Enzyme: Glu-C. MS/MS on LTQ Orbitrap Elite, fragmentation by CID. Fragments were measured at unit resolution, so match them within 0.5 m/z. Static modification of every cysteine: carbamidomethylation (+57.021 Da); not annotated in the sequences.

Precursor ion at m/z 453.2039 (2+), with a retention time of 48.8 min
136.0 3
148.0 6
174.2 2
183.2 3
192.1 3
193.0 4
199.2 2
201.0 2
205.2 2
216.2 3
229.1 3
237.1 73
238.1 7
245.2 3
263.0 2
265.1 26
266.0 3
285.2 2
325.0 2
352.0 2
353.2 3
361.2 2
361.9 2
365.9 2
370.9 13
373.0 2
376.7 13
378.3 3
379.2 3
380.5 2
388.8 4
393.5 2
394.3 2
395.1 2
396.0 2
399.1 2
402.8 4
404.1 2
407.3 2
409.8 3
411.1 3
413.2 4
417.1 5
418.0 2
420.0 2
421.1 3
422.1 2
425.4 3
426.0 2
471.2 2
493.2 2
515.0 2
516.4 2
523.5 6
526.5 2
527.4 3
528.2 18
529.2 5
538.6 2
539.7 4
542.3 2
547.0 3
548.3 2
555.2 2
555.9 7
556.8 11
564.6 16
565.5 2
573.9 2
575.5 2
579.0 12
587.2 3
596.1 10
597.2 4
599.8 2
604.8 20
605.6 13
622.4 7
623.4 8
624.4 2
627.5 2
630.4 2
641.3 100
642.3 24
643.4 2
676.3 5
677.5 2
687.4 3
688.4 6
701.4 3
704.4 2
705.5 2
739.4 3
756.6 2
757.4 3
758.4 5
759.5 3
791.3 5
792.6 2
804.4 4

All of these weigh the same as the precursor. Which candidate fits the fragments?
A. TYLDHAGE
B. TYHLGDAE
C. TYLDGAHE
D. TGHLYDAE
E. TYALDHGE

Answer: A, TYLDHAGE. b and y ions matched: 14 for A, 9 for B, 12 for C, 7 for D and 12 for E.

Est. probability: 0.99
Peak identities:
* 148.0 = y1
* 237.1 = a2
* 265.1 = b2
* 370.9 = b7-H2O^2+
* 378.3 = b3
* 413.2 = y4
* 528.2 = y5
* 529.2 = y5 M+1
* 623.4 = y6-H2O
* 624.4 = y6-H2O M+1
* 641.3 = y6
* 642.3 = y6 M+1
* 701.4 = b6
* 758.4 = b7
* 759.5 = b7 M+1
* 804.4 = y7